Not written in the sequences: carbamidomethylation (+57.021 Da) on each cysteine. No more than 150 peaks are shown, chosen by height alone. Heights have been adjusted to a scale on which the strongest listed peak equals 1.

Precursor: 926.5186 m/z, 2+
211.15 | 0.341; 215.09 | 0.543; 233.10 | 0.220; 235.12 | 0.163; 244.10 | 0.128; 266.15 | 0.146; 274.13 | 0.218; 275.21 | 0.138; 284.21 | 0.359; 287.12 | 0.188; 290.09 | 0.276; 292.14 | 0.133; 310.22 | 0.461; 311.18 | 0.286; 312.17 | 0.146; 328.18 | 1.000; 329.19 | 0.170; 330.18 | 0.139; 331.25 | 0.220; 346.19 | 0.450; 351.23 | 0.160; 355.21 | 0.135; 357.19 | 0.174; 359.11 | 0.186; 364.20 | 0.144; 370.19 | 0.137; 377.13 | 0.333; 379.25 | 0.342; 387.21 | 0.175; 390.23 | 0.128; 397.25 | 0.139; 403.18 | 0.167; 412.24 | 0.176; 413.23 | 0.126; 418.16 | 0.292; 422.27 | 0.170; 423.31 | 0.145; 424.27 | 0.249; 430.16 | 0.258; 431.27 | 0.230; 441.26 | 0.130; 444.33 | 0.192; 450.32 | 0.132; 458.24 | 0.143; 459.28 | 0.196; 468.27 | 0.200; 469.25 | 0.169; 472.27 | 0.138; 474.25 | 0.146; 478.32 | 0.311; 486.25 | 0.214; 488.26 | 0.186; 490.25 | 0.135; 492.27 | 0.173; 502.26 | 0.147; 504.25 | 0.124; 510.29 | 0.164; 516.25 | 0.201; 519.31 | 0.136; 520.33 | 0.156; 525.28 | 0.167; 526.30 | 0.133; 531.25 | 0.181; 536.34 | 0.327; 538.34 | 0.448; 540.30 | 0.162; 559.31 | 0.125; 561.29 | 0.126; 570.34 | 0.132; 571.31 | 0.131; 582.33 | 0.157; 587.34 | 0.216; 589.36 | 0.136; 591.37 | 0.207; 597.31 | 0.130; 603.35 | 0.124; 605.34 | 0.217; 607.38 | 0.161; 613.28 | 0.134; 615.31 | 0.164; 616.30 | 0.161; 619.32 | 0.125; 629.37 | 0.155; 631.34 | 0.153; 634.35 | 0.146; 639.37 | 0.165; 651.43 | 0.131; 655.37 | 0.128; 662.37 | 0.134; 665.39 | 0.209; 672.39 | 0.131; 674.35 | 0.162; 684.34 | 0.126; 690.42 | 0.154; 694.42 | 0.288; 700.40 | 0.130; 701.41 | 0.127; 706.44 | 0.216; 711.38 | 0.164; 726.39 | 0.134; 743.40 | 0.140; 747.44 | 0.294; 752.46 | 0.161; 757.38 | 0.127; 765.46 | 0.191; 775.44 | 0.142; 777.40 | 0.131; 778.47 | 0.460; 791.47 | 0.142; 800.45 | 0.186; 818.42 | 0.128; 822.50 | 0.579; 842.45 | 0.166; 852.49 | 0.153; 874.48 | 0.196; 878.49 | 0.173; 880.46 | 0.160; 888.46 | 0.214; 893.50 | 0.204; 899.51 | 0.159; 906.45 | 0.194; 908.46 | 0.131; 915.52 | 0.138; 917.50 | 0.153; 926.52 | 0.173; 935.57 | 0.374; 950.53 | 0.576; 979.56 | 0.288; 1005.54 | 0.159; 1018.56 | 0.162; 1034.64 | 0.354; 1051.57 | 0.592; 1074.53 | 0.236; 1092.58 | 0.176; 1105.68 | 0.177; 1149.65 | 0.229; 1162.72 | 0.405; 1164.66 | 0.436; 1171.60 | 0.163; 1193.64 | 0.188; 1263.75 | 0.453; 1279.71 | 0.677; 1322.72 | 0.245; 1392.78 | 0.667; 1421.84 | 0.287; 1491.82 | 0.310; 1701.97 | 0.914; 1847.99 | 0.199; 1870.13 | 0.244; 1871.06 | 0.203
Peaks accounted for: 331.25 y3 +LAK; 444.33 y4 +L; 607.38 y5 +Y; 694.42 y6 +S; 765.46 y7 +A; 822.50 y8 +G; 935.57 y9 +L; 468.27 y9 2+; 1034.64 y10 +V; 1105.68 y11 +A; 1162.72 y12 +G; 1263.75 y13 +T; 1421.84 y15 +SA; 711.38 y15 2+; 284.21 b3 +GLL; 431.27 b4 +F; 589.36 b6 +SA; 690.42 b7 +T; 747.44 b8 +G; 818.42 b9 +A; 266.15 b3-H2O; 672.39 b7-H2O; 800.45 b9-H2O; 899.51 b10-H2O; 662.37 a7
Matches:
1. GLLFSATGAVLGASYLLAK [99%]
Mods: none
Calculated monoisotopic mass: 1851.0506 Da
Matched intensity: 18%
Residues the ladder does not order: G1-L3, S5-A6, L17-K19

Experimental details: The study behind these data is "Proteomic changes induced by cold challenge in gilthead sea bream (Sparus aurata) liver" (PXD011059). Sampled organism(s): Sparus aurata. Experimental condition: material: liver (pool of three fish); time: t0 (start, 18 °C); medium: experimental feed formulation; setting: recirculating aquaculture system tanks; extract: urea/thiourea/CHAPS protein extract, filter-aided tryptic digest. The sample was digested using trypsin. Instrument | Q-Tof Ultima. Fragment tolerance: 0.5 m/z.